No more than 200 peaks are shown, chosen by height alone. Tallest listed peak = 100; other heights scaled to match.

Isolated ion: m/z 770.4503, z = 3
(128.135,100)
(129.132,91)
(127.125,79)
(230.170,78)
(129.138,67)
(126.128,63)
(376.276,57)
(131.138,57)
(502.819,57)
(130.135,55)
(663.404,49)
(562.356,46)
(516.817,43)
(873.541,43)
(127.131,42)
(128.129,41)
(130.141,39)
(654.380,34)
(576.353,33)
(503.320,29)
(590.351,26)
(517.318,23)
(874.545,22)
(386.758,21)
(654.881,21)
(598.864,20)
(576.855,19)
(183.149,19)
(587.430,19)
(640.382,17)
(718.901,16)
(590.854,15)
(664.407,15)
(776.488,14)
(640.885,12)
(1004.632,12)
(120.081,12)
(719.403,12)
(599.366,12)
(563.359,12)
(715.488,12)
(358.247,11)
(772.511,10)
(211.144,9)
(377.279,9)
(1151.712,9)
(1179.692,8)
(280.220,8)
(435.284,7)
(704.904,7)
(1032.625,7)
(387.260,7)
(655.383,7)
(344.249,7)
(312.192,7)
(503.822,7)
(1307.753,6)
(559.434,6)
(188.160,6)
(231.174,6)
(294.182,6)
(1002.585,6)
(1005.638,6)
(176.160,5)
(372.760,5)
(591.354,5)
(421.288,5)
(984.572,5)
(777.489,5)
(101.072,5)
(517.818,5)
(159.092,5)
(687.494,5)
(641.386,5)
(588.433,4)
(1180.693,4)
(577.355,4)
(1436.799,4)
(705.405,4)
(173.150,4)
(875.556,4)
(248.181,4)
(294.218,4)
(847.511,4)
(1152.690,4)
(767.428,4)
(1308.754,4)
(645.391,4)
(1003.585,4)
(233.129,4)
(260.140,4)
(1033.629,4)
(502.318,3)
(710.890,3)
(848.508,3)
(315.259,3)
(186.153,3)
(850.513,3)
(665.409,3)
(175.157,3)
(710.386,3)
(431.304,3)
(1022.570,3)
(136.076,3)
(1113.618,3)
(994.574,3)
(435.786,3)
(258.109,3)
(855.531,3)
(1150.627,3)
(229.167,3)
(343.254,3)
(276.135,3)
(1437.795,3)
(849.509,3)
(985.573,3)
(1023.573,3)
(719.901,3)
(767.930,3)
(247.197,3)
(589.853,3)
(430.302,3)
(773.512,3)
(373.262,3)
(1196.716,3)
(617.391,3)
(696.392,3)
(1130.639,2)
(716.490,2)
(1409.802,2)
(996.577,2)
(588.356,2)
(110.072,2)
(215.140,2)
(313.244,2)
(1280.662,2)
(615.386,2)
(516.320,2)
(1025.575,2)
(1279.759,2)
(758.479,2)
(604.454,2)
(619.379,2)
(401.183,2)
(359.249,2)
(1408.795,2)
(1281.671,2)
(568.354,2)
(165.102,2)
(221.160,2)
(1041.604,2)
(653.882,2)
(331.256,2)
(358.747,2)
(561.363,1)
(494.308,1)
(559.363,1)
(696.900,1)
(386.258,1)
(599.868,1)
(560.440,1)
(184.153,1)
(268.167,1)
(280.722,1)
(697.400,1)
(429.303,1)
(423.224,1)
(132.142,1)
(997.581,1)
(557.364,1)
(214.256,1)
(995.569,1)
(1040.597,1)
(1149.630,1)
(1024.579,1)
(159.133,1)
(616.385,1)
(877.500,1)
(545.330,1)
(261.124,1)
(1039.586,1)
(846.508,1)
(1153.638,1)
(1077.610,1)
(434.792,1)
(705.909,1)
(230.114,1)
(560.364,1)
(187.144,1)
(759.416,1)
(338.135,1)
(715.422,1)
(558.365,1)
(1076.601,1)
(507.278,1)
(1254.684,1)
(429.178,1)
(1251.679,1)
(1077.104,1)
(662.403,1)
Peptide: (+229.16)-K(+229.16)QGPYFQEPLTWK(+229.16) [firm]
Mods: a TMT 6/10/11-plex tag on the N-terminus, a TMT 6/10/11-plex tag on K1 and a TMT 6/10/11-plex tag on K13
Calculated mass: 2308.3188 Da
Precursor error: +4.4 ppm
Source protein: Myomesin-3 (Myom3, A2ABU4)
Species: Mus musculus
Order taken from the database: none
Peak identities: 101.072 = imm. Q | 120.081 = imm. F | 126.128 = reporter ion | 127.125 = reporter ion | 127.131 = reporter ion | 128.129 = reporter ion | 128.135 = reporter ion | 129.132 = reporter ion | 129.138 = reporter ion | 130.135 = reporter ion | 130.141 = reporter ion | 131.138 = reporter ion | 132.142 = reporter ion M+1 | 136.076 = imm. Y | 159.092 = imm. W | 183.149 = internal PL-CO | 184.153 = internal PL-CO M+1 | 187.144 = internal LT-CO | 211.144 = internal PL | 215.140 = internal LT | 230.114 = internal QE-CO | 230.170 = cleaved tag | 231.174 = cleaved tag M+1 | 233.129 = internal PY-CO | 258.109 = internal QE | 261.124 = internal PY | 276.135 = internal FQ | 294.182 = internal PLT-H2O | 294.218 = b1++ | 312.192 = internal PLT | 358.247 = b2++ | 358.747 = b2++ M+1 | 376.276 = y1 | 377.279 = y1 M+1 | 386.758 = b3++ | 387.260 = b3++ M+1 | 435.284 = b4++ | 435.786 = b4++ M+1 | 516.817 = b5++ | 517.318 = b5++ M+1 | 517.818 = b5++ M+2 | 545.330 = y2-NH3 | 559.434 = a1 | 560.440 = a1 M+1 | 562.356 = y2 | 563.359 = y2 M+1 | 587.430 = b1 | 588.433 = b1 M+1 | 590.351 = b6++ | 590.854 = b6++ M+1 | 591.354 = b6++ M+2 | 645.391 = y3-H2O | 654.380 = b7++ | 654.881 = b7++ M+1 | 655.383 = b7++ M+2 | 663.404 = y3 | 664.407 = y3 M+1 | 665.409 = y3 M+2 | 687.494 = a2 | 710.386 = b8-NH3++ | 710.890 = b8-NH3++ M+1 | 715.488 = b2 | 716.490 = b2 M+1 | 718.901 = b8++ | 719.403 = b8++ M+1 | 719.901 = b8++ M+2 | 758.479 = y4-H2O | 767.428 = b9++ | 767.930 = b9++ M+1 | 772.511 = b3 | 773.512 = b3 M+1 | 776.488 = y4 | 777.489 = y4 M+1 | 855.531 = y5-H2O | 873.541 = y5 | 874.545 = y5 M+1 | 875.556 = y5 M+2 | 984.572 = y6-H2O | 985.573 = y6-H2O M+1 | 1002.585 = y6 | 1003.585 = y6 M+1 | 1004.632 = a5 | 1005.638 = a5 M+1 | 1032.625 = b5 | 1033.629 = b5 M+1 | 1113.618 = y7-NH3 | 1130.639 = y7 | 1179.692 = b6 | 1180.693 = b6 M+1 | 1279.759 = a7 | 1307.753 = b7 | 1308.754 = b7 M+1 | 1408.795 = a8 | 1409.802 = a8 M+1 | 1436.799 = b8 | 1437.795 = b8 M+1

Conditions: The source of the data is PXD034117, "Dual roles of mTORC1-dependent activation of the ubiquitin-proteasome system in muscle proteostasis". The sample originates from Mus musculus. The sample: material: skeletal muscle. Digested with trypsin. Source instrument: Q Exactive HF.